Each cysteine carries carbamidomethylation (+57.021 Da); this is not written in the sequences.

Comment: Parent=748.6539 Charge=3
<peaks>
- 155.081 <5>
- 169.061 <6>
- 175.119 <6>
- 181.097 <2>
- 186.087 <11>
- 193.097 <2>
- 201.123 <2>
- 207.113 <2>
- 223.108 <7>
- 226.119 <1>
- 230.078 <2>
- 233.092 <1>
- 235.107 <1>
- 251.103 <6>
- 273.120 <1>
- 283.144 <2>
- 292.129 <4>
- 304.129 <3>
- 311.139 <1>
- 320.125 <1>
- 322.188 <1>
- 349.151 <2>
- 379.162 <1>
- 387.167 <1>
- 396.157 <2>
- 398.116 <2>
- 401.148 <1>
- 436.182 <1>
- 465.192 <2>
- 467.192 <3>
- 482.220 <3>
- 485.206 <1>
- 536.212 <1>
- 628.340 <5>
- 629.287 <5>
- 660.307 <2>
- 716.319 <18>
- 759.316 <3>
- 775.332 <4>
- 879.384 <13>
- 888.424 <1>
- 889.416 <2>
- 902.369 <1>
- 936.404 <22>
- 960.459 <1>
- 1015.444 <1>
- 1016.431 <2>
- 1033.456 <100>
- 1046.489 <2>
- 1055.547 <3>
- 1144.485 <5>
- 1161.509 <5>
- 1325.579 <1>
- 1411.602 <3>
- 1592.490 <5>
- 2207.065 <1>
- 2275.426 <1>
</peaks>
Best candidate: GQYSSFYSYQPGYSFCFR (99%)
Calculated monoisotopic mass: 2242.9418 Da | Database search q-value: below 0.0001
Peak annotations: 175.119 y1, 322.188 y2, 482.220 y3, 629.287 y4, 716.319 y5, 879.384 y6, 936.404 y7, 1033.456 y8, 1161.509 y9, 1411.602 y11, 186.087 b2, 349.151 b3, 436.182 b4, 465.192 y3-NH3, 1015.444 y8-H2O, 1016.431 y8-NH3, 1144.485 y9-NH3, 169.061 b2-NH3, 902.369 b8-H2O, 155.081 internal-PG, 207.113 internal-SF-CO, 223.108 internal-YS-CO, 226.119 internal-QP, 233.092 internal-YS-H2O, 235.107 internal-SF, 251.103 internal-YS, 283.144 internal-FY-CO, 292.129 internal-QY, 311.139 internal-FY, 379.162 internal-QYS, 485.206 internal-YSSF

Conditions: The biological source of the sample is Schistosoma mansoni. Recorded for this sample: material: esophageal fragment; time: adult, 45 days after mouse infection. Proteins were proteolysed with trypsin.